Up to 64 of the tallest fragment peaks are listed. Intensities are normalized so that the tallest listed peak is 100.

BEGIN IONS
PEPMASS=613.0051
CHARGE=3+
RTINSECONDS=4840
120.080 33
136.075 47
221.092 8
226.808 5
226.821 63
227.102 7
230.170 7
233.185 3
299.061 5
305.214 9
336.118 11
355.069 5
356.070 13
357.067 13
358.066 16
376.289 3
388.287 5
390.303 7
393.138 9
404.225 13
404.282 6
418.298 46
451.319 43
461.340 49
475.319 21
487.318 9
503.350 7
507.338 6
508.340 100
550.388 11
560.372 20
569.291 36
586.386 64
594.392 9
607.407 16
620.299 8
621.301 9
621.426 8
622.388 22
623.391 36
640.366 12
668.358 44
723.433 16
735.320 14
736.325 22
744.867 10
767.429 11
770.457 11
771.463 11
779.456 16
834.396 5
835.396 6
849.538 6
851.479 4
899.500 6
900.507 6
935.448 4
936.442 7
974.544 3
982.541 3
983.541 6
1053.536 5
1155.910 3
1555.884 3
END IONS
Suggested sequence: [+304.2071]-IC[+47.9847]VVAGYGDVGK[+304.2071] [90%]
Modified residues: a TMTpro tag on the N-terminus, trioxidation on C2 and a TMTpro tag on K12
Formula: C68[13C]14H135N15[15N]4O25S
Mass error: -0.7 ppm
Bond coverage: 8 of 11
Source protein: Adenosylhomocysteinase (ahcY, Q6MNC0)
Protein's organism: Bdellovibrio bacteriovorus
Neutral mass: 1835.993 Da
Residues the ladder does not order: A5-Y7, G8-D9
Explained peaks: 136.075: Y immonium | 305.214: tag ion | 336.118: internal YGD | 390.303: a(1)+ | 393.138: internal GYGD | 418.298: b(1)+ | 451.319: y(1)+ | 508.340: y(2)+ | 569.291: b(2)+ | 607.407: y(3)+ | 640.366: a(3)+ | 668.358: b(3)+ | 767.429: b(4)+ | 779.456: y(5)+

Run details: The digest was prepared with trypsin. Data were collected on Orbitrap Fusion Lumos.